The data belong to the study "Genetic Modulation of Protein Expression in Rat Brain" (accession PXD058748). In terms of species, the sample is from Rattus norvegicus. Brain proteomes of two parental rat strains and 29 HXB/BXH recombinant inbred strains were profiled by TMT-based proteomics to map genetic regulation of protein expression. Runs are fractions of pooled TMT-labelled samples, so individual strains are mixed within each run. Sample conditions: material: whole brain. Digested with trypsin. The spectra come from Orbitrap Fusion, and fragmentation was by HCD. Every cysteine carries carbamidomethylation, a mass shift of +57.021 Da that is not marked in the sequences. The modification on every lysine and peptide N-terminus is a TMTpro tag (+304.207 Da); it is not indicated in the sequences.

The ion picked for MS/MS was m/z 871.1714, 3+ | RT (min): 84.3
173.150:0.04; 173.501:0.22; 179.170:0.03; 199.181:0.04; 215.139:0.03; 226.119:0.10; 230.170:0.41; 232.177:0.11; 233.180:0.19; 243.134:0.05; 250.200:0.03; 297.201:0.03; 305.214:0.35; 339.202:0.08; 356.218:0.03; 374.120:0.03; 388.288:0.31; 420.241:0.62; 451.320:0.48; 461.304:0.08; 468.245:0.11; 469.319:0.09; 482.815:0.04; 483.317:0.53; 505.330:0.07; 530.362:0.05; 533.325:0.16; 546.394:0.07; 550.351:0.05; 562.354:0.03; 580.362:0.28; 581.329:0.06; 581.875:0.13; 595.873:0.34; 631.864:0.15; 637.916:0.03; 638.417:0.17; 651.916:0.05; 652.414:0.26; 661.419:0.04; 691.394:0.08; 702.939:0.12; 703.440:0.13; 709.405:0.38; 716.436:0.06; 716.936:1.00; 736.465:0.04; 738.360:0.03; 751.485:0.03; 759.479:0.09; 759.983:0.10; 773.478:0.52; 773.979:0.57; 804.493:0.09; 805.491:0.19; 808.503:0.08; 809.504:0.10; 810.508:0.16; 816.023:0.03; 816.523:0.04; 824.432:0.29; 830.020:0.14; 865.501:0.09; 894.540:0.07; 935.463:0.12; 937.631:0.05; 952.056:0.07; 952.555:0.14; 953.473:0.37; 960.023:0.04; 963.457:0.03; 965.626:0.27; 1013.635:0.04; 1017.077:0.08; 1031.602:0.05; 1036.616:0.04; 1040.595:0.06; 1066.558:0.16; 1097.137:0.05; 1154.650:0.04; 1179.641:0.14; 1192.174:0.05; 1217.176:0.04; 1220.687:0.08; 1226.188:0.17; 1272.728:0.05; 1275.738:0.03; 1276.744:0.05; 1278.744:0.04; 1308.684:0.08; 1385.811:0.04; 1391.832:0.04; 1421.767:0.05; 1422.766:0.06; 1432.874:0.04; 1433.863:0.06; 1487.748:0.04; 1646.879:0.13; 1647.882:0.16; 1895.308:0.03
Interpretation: DIKPQLELIEDEEK
Probability: 99%
Modified residues: only the fixed ones
Formula: C98[13C]21H198N20[15N]6O37
Matched intensity: 65%
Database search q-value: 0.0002
Organism: Rattus norvegicus
Observed mass: 2610.492 Da
Residues the ladder does not order: P4-Q5
Peak labels: {"y1": 451.320, "y2": 580.362, "y3": 709.405, "y4": 824.432, "y5": 953.473, "y6": 1066.558, "y7": 1179.641, "y8": 1308.684, "y9": 1421.767, "y11": 1646.879, "b1": 420.241, "b2": 533.325, "b3": 965.626, "b3^2+": 483.317, "b5^2+": 595.873, "b6^2+": 652.414, "b7": 1432.874, "b7^2+": 716.936, "b8^2+": 773.478, "b9^2+": 830.020, "b10^2+": 894.540, "b11^2+": 952.056, "y2-H2O": 562.354, "y3-H2O": 691.394, "y5-H2O": 935.463, "a2": 505.330, "a3": 937.631, "precursor-NH3^3+": 865.501, "int(LE-CO)": 215.139, "int(PQ)": 226.119, "int(LE)": 243.134, "int(PQL)": 339.202, "int(LEL)": 356.218, "int(EDE)": 374.120, "int(PQLE)": 468.245, "int(KP)": 530.362, "int(IK)": 546.394, "int(PQLEL)": 581.329, "cleaved tag": 305.214, "b8^2+ M+1": 773.979, "b11^2+ M+1": 952.555, "y9 M+1": 1422.766, "y11 M+1": 1647.882}